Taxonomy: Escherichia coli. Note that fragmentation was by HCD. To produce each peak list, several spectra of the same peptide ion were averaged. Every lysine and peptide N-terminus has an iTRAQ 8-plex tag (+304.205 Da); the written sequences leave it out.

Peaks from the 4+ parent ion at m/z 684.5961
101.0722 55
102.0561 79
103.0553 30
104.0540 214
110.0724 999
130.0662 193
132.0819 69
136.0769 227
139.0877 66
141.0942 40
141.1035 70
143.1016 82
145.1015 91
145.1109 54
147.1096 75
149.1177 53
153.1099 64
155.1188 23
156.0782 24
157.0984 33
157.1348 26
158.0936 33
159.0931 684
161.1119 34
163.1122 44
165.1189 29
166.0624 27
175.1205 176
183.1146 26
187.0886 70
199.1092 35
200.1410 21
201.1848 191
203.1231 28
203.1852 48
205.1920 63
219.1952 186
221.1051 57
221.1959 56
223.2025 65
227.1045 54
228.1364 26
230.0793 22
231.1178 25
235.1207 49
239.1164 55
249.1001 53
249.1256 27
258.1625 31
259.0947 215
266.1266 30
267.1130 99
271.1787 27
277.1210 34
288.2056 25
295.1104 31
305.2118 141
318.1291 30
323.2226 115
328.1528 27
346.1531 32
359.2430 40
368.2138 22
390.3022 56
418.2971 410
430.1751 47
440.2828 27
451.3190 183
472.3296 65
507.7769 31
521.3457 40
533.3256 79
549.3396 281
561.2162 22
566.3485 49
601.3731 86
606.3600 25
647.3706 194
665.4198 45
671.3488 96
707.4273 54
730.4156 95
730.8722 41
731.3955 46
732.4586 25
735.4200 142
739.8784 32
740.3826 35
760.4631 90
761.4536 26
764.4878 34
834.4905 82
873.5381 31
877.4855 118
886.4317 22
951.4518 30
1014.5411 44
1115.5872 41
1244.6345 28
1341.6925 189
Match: IMWVMYEHPETHFEELALR
Posterior probability: 99%
Monoisotopic mass: 2734.3554 Da
Explained intensity: 64%
Bonds covered: 16 of 18
Source protein: Bifunctional aldehyde-alcohol dehydrogenase AdhE (adhE, P0A9Q7)
Position in protein: 554-572
Taxon: Escherichia coli
Peak labels:
m/z 175.1205: y1
m/z 288.2056: y2
m/z 359.2430: y3
m/z 472.3296: y4
m/z 601.3731: y5
m/z 730.4156: y6
m/z 877.4855: y7
m/z 1014.5411: y8
m/z 507.7769: y8^2
m/z 1115.5872: y9
m/z 1244.6345: y10
m/z 1341.6925: y11
m/z 671.3488: y11^2
m/z 739.8784: y12^2
m/z 951.4518: y15^2
m/z 418.2971: b1
m/z 549.3396: b2
m/z 735.4200: b3
m/z 834.4905: b4
m/z 158.0936: y1-17
m/z 271.1787: y2-17
m/z 730.8722: y12-18^2
m/z 390.3022: a1
m/z 521.3457: a2
m/z 707.4273: a3
m/z 199.1092: internal-PE-28
m/z 203.1231: internal-VM-28
m/z 221.1051: internal-TH-18
m/z 227.1045: internal-PE
m/z 231.1178: internal-VM
m/z 235.1207: internal-HP
m/z 239.1164: internal-TH
m/z 249.1001: internal-EH-18
m/z 249.1256: internal-FE-28
m/z 259.0947: internal-EE
m/z 267.1130: internal-EH
m/z 277.1210: internal-FE
m/z 295.1104: internal-MY
m/z 318.1291: internal-MW
m/z 328.1528: internal-PET
m/z 430.1751: internal-YEH
m/z 561.2162: internal-MYEH
m/z 102.0561: immonium E
m/z 104.0540: immonium M
m/z 110.0724: immonium H
m/z 136.0769: immonium Y
m/z 159.0931: immonium W
m/z 305.2118: intact tag
m/z 740.3826: y12^2 isotope